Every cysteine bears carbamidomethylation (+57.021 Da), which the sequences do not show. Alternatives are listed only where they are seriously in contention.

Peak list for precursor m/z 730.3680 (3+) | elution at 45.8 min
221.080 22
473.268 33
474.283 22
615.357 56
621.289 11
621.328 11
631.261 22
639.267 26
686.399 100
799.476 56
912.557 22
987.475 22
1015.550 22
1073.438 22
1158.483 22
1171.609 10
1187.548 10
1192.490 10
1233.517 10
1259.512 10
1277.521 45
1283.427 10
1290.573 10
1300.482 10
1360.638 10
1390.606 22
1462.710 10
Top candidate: LDAEDSPFECLLLAAAGLQR
Conf.: very likely, 90%
Elemental formula: C95H153N25O32S
Intensity explained: 52%
Backbone bonds with an ion: 5 of 19
Annotation: 615.357 y6, 686.399 y7, 799.476 y8, 912.557 y9, 631.261 b6, 1277.521 b11, 1390.606 b12, 1259.512 b11-18

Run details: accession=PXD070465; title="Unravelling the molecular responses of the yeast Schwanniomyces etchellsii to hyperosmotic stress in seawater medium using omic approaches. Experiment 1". Recorded for this sample: organism: Schwanniomyces etchellsii; strain: CECT 11406; material: yeast cells. Protein digestion was performed with trypsin. The measurements were made on TripleTOF 6600+.